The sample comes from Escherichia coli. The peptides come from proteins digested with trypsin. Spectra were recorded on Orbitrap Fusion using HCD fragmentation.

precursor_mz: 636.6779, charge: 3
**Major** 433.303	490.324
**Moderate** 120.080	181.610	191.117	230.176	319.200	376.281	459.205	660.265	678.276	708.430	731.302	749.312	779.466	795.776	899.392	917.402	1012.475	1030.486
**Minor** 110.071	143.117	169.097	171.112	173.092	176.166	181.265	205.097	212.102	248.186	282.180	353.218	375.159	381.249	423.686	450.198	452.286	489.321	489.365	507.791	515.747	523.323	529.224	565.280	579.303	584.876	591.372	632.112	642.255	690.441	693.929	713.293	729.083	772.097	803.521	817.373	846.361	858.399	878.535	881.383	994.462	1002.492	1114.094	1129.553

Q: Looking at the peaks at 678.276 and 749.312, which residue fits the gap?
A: Peak-to-peak difference 71.036; matches alanine (A), residue mass 71.037.

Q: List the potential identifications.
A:
  ATGTSEMAPALVAAFGGK[+229.1629]	secure, 99%

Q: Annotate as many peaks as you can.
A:
y1: 376.281
y2: 433.303
y3: 490.324
y4 2+: 319.200
y5: 708.430
y6: 779.466
y7: 878.535
b2: 173.092
b7: 678.276
b8: 749.312
b9: 846.361
b10: 917.402
b11: 1030.486
b12: 1129.553
y9-NH3 2+: 523.323
b3-H2O: 212.102
b6-H2O: 529.224
b7-H2O: 660.265
b8-H2O: 731.302
b10-H2O: 899.392
b11-H2O: 1012.475
a11: 1002.492
int(VA-CO): 143.117
int(AP): 169.097
int(VA): 171.112
int(FG): 205.097
int(PAL): 282.180
int(APAL): 353.218
int(PALV): 381.249
int(PALVA): 452.286
immonium F: 120.080

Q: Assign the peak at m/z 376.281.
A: The identity of the m/z 376.281 peak is y1: the last residue (K), charge 1+.

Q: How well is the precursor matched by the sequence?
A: The computed m/z is 636.6748; the error is therefore +4.9 ppm.